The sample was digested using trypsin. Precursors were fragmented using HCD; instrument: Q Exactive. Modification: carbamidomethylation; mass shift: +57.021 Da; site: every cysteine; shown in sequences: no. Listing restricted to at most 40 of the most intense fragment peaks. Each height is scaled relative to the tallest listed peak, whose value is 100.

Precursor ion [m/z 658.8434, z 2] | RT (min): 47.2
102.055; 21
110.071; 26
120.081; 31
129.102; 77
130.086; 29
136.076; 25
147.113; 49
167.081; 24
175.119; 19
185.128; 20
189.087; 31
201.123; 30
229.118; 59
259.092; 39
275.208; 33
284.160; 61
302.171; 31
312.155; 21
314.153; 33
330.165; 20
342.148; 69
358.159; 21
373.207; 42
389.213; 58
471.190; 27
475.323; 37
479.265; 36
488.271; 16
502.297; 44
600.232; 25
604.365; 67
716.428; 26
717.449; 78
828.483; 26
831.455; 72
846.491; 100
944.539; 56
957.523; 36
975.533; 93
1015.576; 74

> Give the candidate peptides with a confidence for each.
(pyro)-QMVEEIESLKK (99%)

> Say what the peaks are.
102.055	Imm-E
129.102	y1-H2O
130.086	y1-NH3
147.113	y1
201.123	internal SL
229.118	internal VE
259.092	internal EE
275.208	y2
312.155	internal IES-H2O
314.153	a3
330.165	internal IES
342.148	b3
358.159	internal VEE
471.190	b4
475.323	y4
479.265	y8-H2O 2+
488.271	y8 2+
600.232	b5
604.365	y5
717.449	y6
828.483	y7-H2O
846.491	y7
957.523	y8-H2O
975.533	y8
Likely also present: TSIAIDTIINQK (2+), giving b2 189.087, b3 302.171, b4 373.207, y3 389.213, y4 502.297, y6 716.428, y7 831.455, y8 944.539, y9 1015.576